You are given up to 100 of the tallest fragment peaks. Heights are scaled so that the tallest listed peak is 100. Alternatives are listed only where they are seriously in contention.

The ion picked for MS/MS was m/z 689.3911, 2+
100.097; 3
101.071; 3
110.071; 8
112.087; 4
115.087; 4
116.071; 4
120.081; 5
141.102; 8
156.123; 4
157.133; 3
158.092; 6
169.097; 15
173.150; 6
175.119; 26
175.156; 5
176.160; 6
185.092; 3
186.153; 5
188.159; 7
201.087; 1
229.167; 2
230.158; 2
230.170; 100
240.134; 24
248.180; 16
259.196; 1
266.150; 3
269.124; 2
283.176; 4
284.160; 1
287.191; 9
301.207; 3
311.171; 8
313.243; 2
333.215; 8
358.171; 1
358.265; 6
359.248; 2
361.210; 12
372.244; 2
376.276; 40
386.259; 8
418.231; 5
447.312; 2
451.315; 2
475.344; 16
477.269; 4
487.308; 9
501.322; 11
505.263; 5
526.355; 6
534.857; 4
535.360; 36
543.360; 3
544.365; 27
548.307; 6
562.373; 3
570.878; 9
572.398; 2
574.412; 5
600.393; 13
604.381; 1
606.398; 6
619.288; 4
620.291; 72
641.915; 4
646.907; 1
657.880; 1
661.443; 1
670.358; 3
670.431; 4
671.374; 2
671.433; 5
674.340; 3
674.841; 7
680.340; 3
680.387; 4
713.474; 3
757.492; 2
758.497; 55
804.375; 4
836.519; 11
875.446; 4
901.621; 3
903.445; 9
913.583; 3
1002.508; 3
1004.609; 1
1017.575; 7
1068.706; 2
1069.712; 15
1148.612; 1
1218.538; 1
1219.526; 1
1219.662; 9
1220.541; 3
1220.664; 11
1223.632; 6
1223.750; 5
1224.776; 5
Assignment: [TMT6plex]-MGSDPSVVK[TMT6plex]
Confidence: 99%
Chemical formula: C54[13C]8H106N12[15N]2O18S
Calculated mass: 1376.7739 Da
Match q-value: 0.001
Source protein: Saccharopine dehydrogenase-like oxidoreductase (SCCPDH, I3KKE0)
Residues: 252-260
Measured neutral mass: 1376.768 Da
Residues the ladder does not order: none
Fragment ions:
mz,ion
230.170,tag ion
266.150,int PSV-H2O
284.160,int PSV
333.215,a1
358.265,y1-H2O
359.248,y1-NH3
361.210,b1
376.276,y1
418.231,b2
475.344,y2
477.269,a3
505.263,b3
574.412,y3
620.291,b4
661.443,y4
680.387,prec-H2O++
758.497,y5
804.375,b6
875.446,a7
903.445,b7
1002.508,b8
1017.575,y8

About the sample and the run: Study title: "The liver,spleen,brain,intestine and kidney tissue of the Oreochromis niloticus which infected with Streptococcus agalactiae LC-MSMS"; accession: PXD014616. The sample is from Oreochromis niloticus niloticus. Nile tilapia were infected with a virulent Streptococcus agalactiae strain (HN016) or its attenuated passage-derived strain (YM001), alongside uninfected controls, to study how the pathogen causes acute meningitis. Host tissues were analysed by TMT-labelled quantitative proteomics with high-pH peptide fractionation. Conditions of this sample: fraction: 10. The peptides come from proteins digested with trypsin. Tandem mass spectra were obtained on Q Exactive by means of HCD fragmentation.